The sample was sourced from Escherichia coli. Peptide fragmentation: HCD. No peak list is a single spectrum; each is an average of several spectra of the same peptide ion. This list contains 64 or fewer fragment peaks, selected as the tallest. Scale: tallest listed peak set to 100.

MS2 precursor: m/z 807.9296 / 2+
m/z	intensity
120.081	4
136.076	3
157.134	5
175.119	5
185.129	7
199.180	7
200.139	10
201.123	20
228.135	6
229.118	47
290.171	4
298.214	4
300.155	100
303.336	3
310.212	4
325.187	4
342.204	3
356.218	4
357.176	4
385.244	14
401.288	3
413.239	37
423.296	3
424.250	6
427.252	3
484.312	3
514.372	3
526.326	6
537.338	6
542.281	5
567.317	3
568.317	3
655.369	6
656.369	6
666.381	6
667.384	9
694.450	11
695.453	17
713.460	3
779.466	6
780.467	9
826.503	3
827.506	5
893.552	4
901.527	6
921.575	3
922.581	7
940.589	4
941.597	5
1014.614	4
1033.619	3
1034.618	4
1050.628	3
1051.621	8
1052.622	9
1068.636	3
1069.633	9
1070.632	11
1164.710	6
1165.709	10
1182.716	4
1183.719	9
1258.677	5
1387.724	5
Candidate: NLEDELNC(cam)ILLIR (highly likely, 90%)
Modifications: carbamidomethylation on C8 | Molecular formula: C69H119N19O23S | Calculated monoisotopic mass: 1613.8447 Da | Backbone bonds with an ion: 7 of 12 | Residues whose order the peaks leave open: N1-L2, D4-E5, N7-I9
Assigned peaks:
200.139,a2
228.135,b2
901.527,y7
175.119,y1
1258.677,y10
1387.724,y11
357.176,b3
1014.614,y8
401.288,y3
514.372,y4